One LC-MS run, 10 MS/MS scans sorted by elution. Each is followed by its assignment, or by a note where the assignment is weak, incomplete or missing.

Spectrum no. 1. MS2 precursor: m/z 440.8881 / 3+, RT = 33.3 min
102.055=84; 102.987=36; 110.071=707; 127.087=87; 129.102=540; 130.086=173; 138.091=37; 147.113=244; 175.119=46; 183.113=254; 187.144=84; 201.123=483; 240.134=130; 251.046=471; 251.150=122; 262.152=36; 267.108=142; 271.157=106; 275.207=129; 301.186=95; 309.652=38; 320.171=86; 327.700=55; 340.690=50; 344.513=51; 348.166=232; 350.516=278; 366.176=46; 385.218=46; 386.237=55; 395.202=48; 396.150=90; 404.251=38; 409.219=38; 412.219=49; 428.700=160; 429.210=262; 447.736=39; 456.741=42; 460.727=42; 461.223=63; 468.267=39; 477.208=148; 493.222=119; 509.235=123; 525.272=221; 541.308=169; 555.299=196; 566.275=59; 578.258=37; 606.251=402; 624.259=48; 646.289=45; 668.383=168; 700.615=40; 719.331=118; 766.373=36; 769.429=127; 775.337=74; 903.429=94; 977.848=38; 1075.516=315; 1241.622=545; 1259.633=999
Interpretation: EVHEELHEK[Acetyl]K at M+1, probability 35%
Precursor neutral mass: 1319.642 Da (M+1 peak)
Labelled peaks:
102.055=84 a1; 102.987=36 none; 110.071=707 imm(H); 127.087=87 none; 129.102=540 y1-H2O; 130.086=173 y1-NH3; 138.091=37 none; 147.113=244 y1; 175.119=46 none; 183.113=254 none; 187.144=84 none; 201.123=483 a2; 240.134=130 none; 251.046=471 none; 251.150=122 none; 262.152=36 none; 267.108=142 none; 271.157=106 none; 275.207=129 none; 301.186=95 none; 309.652=38 none; 320.171=86 none; 327.700=55 none; 340.690=50 none; 344.513=51 none; 348.166=232 b3-H2O; 350.516=278 none; 366.176=46 b3; 385.218=46 none; 386.237=55 none; 395.202=48 none; 396.150=90 HEE internal; 404.251=38 none; 409.219=38 none; 412.219=49 none; 428.700=160 b7-H2O++; 429.210=262 none; 447.736=39 none; 456.741=42 none; 460.727=42 none; 461.223=63 none; 468.267=39 none; 477.208=148 b4-H2O; 493.222=119 b8-H2O++; 509.235=123 HEEL internal; 525.272=221 none; 541.308=169 none; 555.299=196 none; 566.275=59 none; 578.258=37 none; 606.251=402 b5-H2O; 624.259=48 b5; 646.289=45 none; 668.383=168 none; 700.615=40 none; 719.331=118 b6-H2O; 766.373=36 none; 769.429=127 none; 775.337=74 none; 903.429=94 none; 977.848=38 none; 1075.516=315 none; 1241.622=545 none; 1259.633=999 none

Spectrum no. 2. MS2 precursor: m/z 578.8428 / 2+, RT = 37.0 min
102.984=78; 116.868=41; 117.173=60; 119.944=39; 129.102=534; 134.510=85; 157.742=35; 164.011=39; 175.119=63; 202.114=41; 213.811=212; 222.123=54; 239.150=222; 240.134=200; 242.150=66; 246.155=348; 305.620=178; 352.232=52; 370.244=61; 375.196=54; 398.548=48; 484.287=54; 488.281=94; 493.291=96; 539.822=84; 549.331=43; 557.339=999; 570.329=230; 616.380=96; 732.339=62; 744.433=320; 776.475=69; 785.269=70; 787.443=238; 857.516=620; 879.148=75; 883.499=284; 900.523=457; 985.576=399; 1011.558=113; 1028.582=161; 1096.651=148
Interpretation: KQIQK[Carbamyl]LEAR, probability 30%; KQLQK[Carbamyl]LEAR, probability 30%
Precursor neutral mass: 1155.671 Da
Labelled peaks (top candidate):
102.984=78 none; 116.868=41 none; 117.173=60 none; 119.944=39 none; 129.102=534 none; 134.510=85 none; 157.742=35 none; 164.011=39 none; 175.119=63 y1; 202.114=41 none; 213.811=212 none; 222.123=54 none; 239.150=222 b2-H2O; 240.134=200 b2-NH3; 242.150=66 none; 246.155=348 y2; 305.620=178 none; 352.232=52 b3-H2O; 370.244=61 b3; 375.196=54 y3; 398.548=48 none; 484.287=54 none; 488.281=94 y4; 493.291=96 none; 539.822=84 none; 549.331=43 none; 557.339=999 none; 570.329=230 precursor-NH3++; 616.380=96 none; 732.339=62 none; 744.433=320 none; 776.475=69 none; 785.269=70 none; 787.443=238 y6; 857.516=620 none; 879.148=75 none; 883.499=284 y7-NH3; 900.523=457 y7; 985.576=399 none; 1011.558=113 y8-NH3; 1028.582=161 y8; 1096.651=148 none

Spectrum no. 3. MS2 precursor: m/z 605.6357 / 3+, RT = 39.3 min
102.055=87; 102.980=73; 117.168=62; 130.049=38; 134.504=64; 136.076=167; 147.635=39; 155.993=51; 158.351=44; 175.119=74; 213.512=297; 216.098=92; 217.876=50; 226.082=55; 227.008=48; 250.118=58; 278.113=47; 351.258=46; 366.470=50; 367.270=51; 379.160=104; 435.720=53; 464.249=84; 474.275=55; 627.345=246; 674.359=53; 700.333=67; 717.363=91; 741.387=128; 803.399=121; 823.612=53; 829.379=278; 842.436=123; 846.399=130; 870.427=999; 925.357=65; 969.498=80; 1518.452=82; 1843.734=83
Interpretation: VRELENEVENEQK[Carbamyl]R, probability 90%
Calculated monoisotopic mass: 1813.8919 Da
Protein match: Myosin-4 (Myh4, Q5SX39)
Location: 1823-1836
Precursor neutral mass: 1813.885 Da
Labelled peaks:
102.055=87 imm(E); 102.980=73 none; 117.168=62 none; 130.049=38 none; 134.504=64 none; 136.076=167 none; 147.635=39 none; 155.993=51 none; 158.351=44 none; 175.119=74 y1; 213.512=297 none; 216.098=92 none; 217.876=50 none; 226.082=55 none; 227.008=48 none; 250.118=58 none; 278.113=47 none; 351.258=46 none; 366.470=50 none; 367.270=51 none; 379.160=104 none; 435.720=53 b7++; 464.249=84 none; 474.275=55 y3; 627.345=246 b5; 674.359=53 none; 700.333=67 y5-NH3; 717.363=91 y5; 741.387=128 b6; 803.399=121 none; 823.612=53 none; 829.379=278 y6-NH3; 842.436=123 a7; 846.399=130 y6; 870.427=999 b7; 925.357=65 none; 969.498=80 b8; 1518.452=82 none; 1843.734=83 none

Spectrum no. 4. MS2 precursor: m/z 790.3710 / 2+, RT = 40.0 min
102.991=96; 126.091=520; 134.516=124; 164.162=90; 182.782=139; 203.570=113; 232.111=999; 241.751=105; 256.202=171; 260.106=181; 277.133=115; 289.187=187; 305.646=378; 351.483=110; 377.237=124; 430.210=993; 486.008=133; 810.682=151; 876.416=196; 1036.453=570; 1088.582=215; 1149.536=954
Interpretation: C[Carbamidomethyl]VK[Acetyl]LC[Carbamidomethyl]TGHEYAAK at M+1, probability 90%
Calculated monoisotopic mass: 1577.7330 Da
Protein match: Calcium/calmodulin-dependent protein kinase type II subunit beta (Camk2b, P28652)
Location: 31-43
Precursor neutral mass: 1578.727 Da (M+1 peak)
Labelled peaks:
102.991=96 none; 126.091=520 imm(K(ac)-NH3); 134.516=124 none; 164.162=90 none; 182.782=139 none; 203.570=113 none; 232.111=999 a2; 241.751=105 none; 256.202=171 none; 260.106=181 b2; 277.133=115 none; 289.187=187 y3; 305.646=378 none; 351.483=110 none; 377.237=124 none; 430.210=993 b3; 486.008=133 none; 810.682=151 none; 876.416=196 y8; 1036.453=570 y9; 1088.582=215 none; 1149.536=954 y10

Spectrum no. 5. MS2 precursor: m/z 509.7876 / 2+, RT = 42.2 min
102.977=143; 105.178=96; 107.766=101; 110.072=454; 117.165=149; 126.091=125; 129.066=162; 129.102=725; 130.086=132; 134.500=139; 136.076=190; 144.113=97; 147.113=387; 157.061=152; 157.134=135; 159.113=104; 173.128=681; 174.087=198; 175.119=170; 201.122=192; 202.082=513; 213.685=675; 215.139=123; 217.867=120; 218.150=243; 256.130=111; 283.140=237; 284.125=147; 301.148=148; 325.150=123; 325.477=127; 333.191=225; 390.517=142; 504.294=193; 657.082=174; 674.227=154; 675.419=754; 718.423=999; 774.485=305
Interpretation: NSVTLK[Acetyl]WK at M+1, probability 95%
Calculated monoisotopic mass: 1016.5655 Da
Protein match: Titin (Ttn, A2ASS6)
Location: 26406-26413
Precursor neutral mass: 1017.561 Da (M+1 peak)
Labelled peaks:
102.977=143 none; 105.178=96 none; 107.766=101 none; 110.072=454 none; 117.165=149 none; 126.091=125 imm(K(ac)-NH3); 129.066=162 none; 129.102=725 y1-H2O; 130.086=132 y1-NH3; 134.500=139 none; 136.076=190 none; 144.113=97 none; 147.113=387 y1; 157.061=152 none; 157.134=135 none; 159.113=104 none; 173.128=681 none; 174.087=198 a2; 175.119=170 none; 201.122=192 none; 202.082=513 b2; 213.685=675 none; 215.139=123 none; 217.867=120 none; 218.150=243 none; 256.130=111 none; 283.140=237 b3-H2O; 284.125=147 b3-NH3; 301.148=148 b3; 325.150=123 none; 325.477=127 none; 333.191=225 y2; 390.517=142 none; 504.294=193 none; 657.082=174 none; 674.227=154 none; 675.419=754 none; 718.423=999 none; 774.485=305 none

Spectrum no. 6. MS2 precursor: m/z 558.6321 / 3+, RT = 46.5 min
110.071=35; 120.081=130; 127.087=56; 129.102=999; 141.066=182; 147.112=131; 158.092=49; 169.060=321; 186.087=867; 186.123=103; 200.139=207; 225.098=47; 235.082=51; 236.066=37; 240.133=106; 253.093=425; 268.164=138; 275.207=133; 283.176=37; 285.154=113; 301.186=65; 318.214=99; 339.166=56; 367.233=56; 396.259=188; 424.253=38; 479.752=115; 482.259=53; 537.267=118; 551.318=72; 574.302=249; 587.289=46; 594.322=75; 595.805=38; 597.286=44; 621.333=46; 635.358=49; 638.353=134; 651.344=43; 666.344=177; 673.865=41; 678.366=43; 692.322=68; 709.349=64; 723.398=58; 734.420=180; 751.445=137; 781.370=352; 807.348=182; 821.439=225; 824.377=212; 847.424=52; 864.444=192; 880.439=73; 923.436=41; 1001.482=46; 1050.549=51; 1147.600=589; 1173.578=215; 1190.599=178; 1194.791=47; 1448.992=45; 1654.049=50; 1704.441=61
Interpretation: ANVAK[Acetyl]PGLVDDFEKK at M+1, probability 99%
Calculated monoisotopic mass: 1671.8832 Da
Protein match: ATP synthase peripheral stalk subunit d, mitochondrial (Atp5pd, Q9DCX2)
Location: 59-73
Precursor neutral mass: 1672.874 Da (M+1 peak)
Labelled peaks:
110.071=35 none; 120.081=130 imm(F); 127.087=56 none; 129.102=999 y1-H2O; 141.066=182 none; 147.112=131 y1; 158.092=49 a2; 169.060=321 b2-NH3; 186.087=867 b2; 186.123=103 none; 200.139=207 none; 225.098=47 none; 235.082=51 none; 236.066=37 none; 240.133=106 none; 253.093=425 none; 268.164=138 PGL internal; 275.207=133 y2; 283.176=37 none; 285.154=113 b3; 301.186=65 none; 318.214=99 none; 339.166=56 b4-NH3; 367.233=56 PGLV internal; 396.259=188 none; 424.253=38 none; 479.752=115 none; 482.259=53 PGLVD internal; 537.267=118 none; 551.318=72 y4; 574.302=249 y10++; 587.289=46 none; 594.322=75 none; 595.805=38 none; 597.286=44 PGLVDD internal; 621.333=46 none; 635.358=49 none; 638.353=134 none; 651.344=43 none; 666.344=177 y5; 673.865=41 none; 678.366=43 none; 692.322=68 none; 709.349=64 none; 723.398=58 none; 734.420=180 none; 751.445=137 none; 781.370=352 y6; 807.348=182 none; 821.439=225 none; 824.377=212 none; 847.424=52 none; 864.444=192 none; 880.439=73 y7; 923.436=41 none; 1001.482=46 none; 1050.549=51 y9; 1147.600=589 y10; 1173.578=215 none; 1190.599=178 none; 1194.791=47 none; 1448.992=45 none; 1654.049=50 none; 1704.441=61 none

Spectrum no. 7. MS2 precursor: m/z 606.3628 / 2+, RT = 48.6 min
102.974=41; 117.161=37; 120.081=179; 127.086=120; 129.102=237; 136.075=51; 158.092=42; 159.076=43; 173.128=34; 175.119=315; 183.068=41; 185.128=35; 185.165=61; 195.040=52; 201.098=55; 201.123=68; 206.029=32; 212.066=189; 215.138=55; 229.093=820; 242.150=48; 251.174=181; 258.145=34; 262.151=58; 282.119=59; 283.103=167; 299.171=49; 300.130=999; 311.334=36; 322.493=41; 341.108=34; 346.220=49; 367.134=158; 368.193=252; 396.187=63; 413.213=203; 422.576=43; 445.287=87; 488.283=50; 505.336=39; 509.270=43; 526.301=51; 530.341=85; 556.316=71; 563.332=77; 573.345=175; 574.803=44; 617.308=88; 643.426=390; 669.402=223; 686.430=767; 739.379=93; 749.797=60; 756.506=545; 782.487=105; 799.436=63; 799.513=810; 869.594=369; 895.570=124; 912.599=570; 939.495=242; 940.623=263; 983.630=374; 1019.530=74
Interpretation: NNALLLQVK[Carbamyl]R, probability 90%
Calculated monoisotopic mass: 1210.7146 Da
Protein match: Titin (Ttn, A2ASS6)
Location: 9190-9199
Precursor neutral mass: 1210.711 Da
Labelled peaks:
102.974=41 none; 117.161=37 none; 120.081=179 none; 127.086=120 none; 129.102=237 none; 136.075=51 none; 158.092=42 y1-NH3; 159.076=43 none; 173.128=34 none; 175.119=315 y1; 183.068=41 none; 185.128=35 AL internal; 185.165=61 none; 195.040=52 none; 201.098=55 a2; 201.123=68 none; 206.029=32 none; 212.066=189 b2-NH3; 215.138=55 none; 229.093=820 b2; 242.150=48 LQ internal; 251.174=181 none; 258.145=34 none; 262.151=58 none; 282.119=59 b3-H2O; 283.103=167 b3-NH3; 299.171=49 NAL internal; 300.130=999 b3; 311.334=36 none; 322.493=41 none; 341.108=34 none; 346.220=49 y2; 367.134=158 none; 368.193=252 none; 396.187=63 b4-NH3; 413.213=203 b4; 422.576=43 none; 445.287=87 y3; 488.283=50 none; 505.336=39 none; 509.270=43 b5-NH3; 526.301=51 b5; 530.341=85 none; 556.316=71 y4-NH3; 563.332=77 none; 573.345=175 y4; 574.803=44 none; 617.308=88 none; 643.426=390 none; 669.402=223 y5-NH3; 686.430=767 y5; 739.379=93 none; 749.797=60 none; 756.506=545 none; 782.487=105 y6-NH3; 799.436=63 none; 799.513=810 y6; 869.594=369 none; 895.570=124 y7-NH3; 912.599=570 y7; 939.495=242 none; 940.623=263 none; 983.630=374 y8; 1019.530=74 none

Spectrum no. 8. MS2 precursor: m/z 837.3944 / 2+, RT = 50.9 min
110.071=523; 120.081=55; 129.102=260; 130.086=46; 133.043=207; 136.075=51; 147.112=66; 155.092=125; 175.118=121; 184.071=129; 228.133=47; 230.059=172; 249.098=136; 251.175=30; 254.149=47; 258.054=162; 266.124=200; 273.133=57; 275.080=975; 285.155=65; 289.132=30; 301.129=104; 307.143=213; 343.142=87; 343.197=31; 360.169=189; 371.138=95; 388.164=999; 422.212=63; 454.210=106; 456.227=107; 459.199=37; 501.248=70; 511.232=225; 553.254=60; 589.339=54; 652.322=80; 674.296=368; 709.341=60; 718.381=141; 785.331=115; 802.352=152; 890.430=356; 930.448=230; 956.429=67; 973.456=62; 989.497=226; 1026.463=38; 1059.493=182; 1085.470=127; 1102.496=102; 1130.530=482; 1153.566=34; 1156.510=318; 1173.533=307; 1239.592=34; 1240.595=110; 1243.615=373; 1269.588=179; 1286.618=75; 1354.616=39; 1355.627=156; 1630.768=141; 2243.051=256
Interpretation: C[Carbamidomethyl]NLLAEK[Carbamyl]QYGFC[Carbamidomethyl]K, probability 90%
Calculated monoisotopic mass: 1672.7701 Da
Protein match: Alpha-2-HS-glycoprotein (AHSG, P12763)
Location: 219-231
Precursor neutral mass: 1672.774 Da
Labelled peaks:
110.071=523 none; 120.081=55 imm(F); 129.102=260 y1-H2O; 130.086=46 y1-NH3; 133.043=207 a1; 136.075=51 imm(Y); 147.112=66 y1; 155.092=125 none; 175.118=121 none; 184.071=129 none; 228.133=47 NL internal; 230.059=172 none; 249.098=136 none; 251.175=30 none; 254.149=47 none; 258.054=162 b2-NH3; 266.124=200 none; 273.133=57 none; 275.080=975 b2; 285.155=65 none; 289.132=30 y2-H2O; 301.129=104 none; 307.143=213 y2; 343.142=87 none; 343.197=31 none; 360.169=189 a3; 371.138=95 b3-NH3; 388.164=999 b3; 422.212=63 none; 454.210=106 y3; 456.227=107 none; 459.199=37 none; 501.248=70 b4; 511.232=225 y4; 553.254=60 none; 589.339=54 none; 652.322=80 none; 674.296=368 y5; 709.341=60 none; 718.381=141 none; 785.331=115 y6-NH3; 802.352=152 y6; 890.430=356 none; 930.448=230 none; 956.429=67 y7-NH3; 973.456=62 y7; 989.497=226 none; 1026.463=38 none; 1059.493=182 none; 1085.470=127 y8-NH3; 1102.496=102 y8; 1130.530=482 none; 1153.566=34 none; 1156.510=318 y9-NH3; 1173.533=307 y9; 1239.592=34 none; 1240.595=110 none; 1243.615=373 none; 1269.588=179 y10-NH3; 1286.618=75 y10; 1354.616=39 none; 1355.627=156 none; 1630.768=141 none; 2243.051=256 none

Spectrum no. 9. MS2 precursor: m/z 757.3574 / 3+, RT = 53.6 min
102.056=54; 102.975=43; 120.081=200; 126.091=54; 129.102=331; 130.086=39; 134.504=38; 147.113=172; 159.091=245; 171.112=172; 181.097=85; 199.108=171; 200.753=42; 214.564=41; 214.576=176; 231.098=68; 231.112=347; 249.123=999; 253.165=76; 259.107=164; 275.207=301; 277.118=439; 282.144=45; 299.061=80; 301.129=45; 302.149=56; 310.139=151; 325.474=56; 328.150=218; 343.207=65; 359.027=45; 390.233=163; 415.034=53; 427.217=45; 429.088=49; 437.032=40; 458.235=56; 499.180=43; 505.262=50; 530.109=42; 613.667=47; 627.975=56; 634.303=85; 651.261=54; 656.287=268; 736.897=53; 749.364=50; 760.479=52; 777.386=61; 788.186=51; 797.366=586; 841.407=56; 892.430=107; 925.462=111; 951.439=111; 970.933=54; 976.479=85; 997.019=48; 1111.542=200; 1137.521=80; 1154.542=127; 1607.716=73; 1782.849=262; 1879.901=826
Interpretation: EFAPTEVNDIWK[Acetyl]YEDDKK at M+1, probability 85%
Calculated monoisotopic mass: 2268.0586 Da
Protein match: Kelch-like protein 41 (Klhl41, A2AUC9)
Location: 559-576
Precursor neutral mass: 2269.050 Da (M+1 peak)
Labelled peaks:
102.056=54 a1; 102.975=43 none; 120.081=200 imm(F); 126.091=54 imm(K(ac)-NH3); 129.102=331 y1-H2O; 130.086=39 y1-NH3; 134.504=38 none; 147.113=172 y1; 159.091=245 imm(W); 171.112=172 none; 181.097=85 none; 199.108=171 none; 200.753=42 none; 214.564=41 none; 214.576=176 none; 231.098=68 none; 231.112=347 none; 249.123=999 a2; 253.165=76 none; 259.107=164 b2-H2O; 275.207=301 y2; 277.118=439 b2; 282.144=45 none; 299.061=80 none; 301.129=45 none; 302.149=56 none; 310.139=151 PTE-H2O internal; 325.474=56 none; 328.150=218 PTE internal; 343.207=65 none; 359.027=45 none; 390.233=163 y3; 415.034=53 none; 427.217=45 PTEV internal; 429.088=49 none; 437.032=40 none; 458.235=56 none; 499.180=43 none; 505.262=50 y4; 530.109=42 none; 613.667=47 none; 627.975=56 none; 634.303=85 y5; 651.261=54 none; 656.287=268 PTEVND internal; 736.897=53 none; 749.364=50 none; 760.479=52 none; 777.386=61 none; 788.186=51 none; 797.366=586 y6; 841.407=56 none; 892.430=107 none; 925.462=111 none; 951.439=111 none; 970.933=54 none; 976.479=85 none; 997.019=48 none; 1111.542=200 none; 1137.521=80 none; 1154.542=127 none; 1607.716=73 none; 1782.849=262 none; 1879.901=826 none

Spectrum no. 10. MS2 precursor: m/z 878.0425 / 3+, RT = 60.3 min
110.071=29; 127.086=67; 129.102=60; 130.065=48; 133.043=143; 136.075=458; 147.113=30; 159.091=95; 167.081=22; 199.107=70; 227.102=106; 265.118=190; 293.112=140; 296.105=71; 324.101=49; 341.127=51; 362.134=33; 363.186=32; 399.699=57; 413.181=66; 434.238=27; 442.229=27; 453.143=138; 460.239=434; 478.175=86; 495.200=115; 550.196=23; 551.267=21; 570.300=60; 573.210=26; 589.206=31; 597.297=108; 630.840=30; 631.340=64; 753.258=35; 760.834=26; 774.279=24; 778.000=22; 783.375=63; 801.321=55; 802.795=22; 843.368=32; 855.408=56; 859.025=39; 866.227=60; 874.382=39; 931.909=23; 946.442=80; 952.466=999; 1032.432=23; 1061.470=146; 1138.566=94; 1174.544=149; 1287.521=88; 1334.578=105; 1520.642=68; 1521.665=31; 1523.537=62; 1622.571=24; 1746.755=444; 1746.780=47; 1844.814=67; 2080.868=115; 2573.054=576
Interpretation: YEC[Carbamidomethyl]YK[Acetyl]VPEWC[Carbamidomethyl]LDYWHPSEK at M+1, probability 99%
Calculated monoisotopic mass: 2630.1246 Da
Protein match: NADH dehydrogenase [ubiquinone] 1 beta subcomplex subunit 9 (Ndufb9, Q9CQJ8)
Location: 94-112
Precursor neutral mass: 2631.106 Da (M+1 peak)
Labelled peaks:
110.071=29 imm(H); 127.086=67 none; 129.102=60 y1-H2O; 130.065=48 none; 133.043=143 imm(C(cam)); 136.075=458 imm(Y); 147.113=30 y1; 159.091=95 imm(W); 167.081=22 none; 199.107=70 PE-CO internal; 227.102=106 PE internal; 265.118=190 a2; 293.112=140 b2; 296.105=71 C[Carbamidomethyl]Y-CO internal; 324.101=49 C[Carbamidomethyl]Y internal; 341.127=51 none; 362.134=33 none; 363.186=32 y3; 399.699=57 none; 413.181=66 PEW internal; 434.238=27 none; 442.229=27 y4-H2O; 453.143=138 b3; 460.239=434 y4; 478.175=86 none; 495.200=115 none; 550.196=23 none; 551.267=21 none; 570.300=60 none; 573.210=26 PEWC[Carbamidomethyl] internal; 589.206=31 none; 597.297=108 y5; 630.840=30 none; 631.340=64 none; 753.258=35 none; 760.834=26 y11++; 774.279=24 none; 778.000=22 none; 783.375=63 y6; 801.321=55 PEWC[Carbamidomethyl]LD internal; 802.795=22 none; 843.368=32 none; 855.408=56 none; 859.025=39 none; 866.227=60 none; 874.382=39 none; 931.909=23 none; 946.442=80 y7; 952.466=999 none; 1032.432=23 none; 1061.470=146 y8; 1138.566=94 none; 1174.544=149 y9; 1287.521=88 none; 1334.578=105 y10; 1520.642=68 none; 1521.665=31 none; 1523.537=62 none; 1622.571=24 none; 1746.755=444 y13; 1746.780=47 none; 1844.814=67 none; 2080.868=115 none; 2573.054=576 none

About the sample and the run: Sample origin: Mus musculus. The study asks how reduced PABPN1 levels cause muscle wasting by comparing proteome and acetylome of mouse muscles expressing shRNA against PABPN1 with control muscles. Acetylated peptides were enriched with anti-acetyl-lysine beads and analysed alongside total proteomes. Recorded for this sample: genotype: PABPN1 knockdown (shRNA); extract: acetyl-lysine peptide enrichment. Digestion enzyme: trypsin. Spectra were acquired on Q Exactive.